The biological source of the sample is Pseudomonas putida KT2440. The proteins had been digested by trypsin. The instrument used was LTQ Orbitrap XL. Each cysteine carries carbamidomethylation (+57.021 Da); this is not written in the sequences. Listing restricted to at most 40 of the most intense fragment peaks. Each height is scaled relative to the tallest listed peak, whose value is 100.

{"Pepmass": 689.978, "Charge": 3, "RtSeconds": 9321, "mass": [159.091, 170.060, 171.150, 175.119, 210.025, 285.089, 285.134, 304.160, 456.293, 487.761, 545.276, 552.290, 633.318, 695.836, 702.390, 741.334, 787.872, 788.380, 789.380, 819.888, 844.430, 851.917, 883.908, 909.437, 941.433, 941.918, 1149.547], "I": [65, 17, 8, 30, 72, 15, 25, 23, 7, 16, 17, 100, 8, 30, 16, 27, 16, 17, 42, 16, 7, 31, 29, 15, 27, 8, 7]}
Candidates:
- WDGATM[+15.9949]SVDDMINEGVRR: 90%
Modifications: oxidation on M6; Elemental formula: C84H134N26O31S2; Theoretical neutral mass: 2066.9150 Da; Backbone bonds with an ion: 7 of 17; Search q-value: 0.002; Protein match: Fumarate hydratase class I (PP_0897, Q88PF3); Residues: 84-101; Taxon: Pseudomonas putida; Stretches of unproven order: G3-A4, T5-M6, S7-D9, M11-R17
Assignments:
m/z 159.091: imm. W
m/z 175.119: y1
m/z 487.761: y8++
m/z 545.276: y9++
m/z 695.836: y12++
m/z 819.888: y14++
m/z 851.917: y16-CH4SO++
m/z 883.908: y16++
m/z 941.433: y17++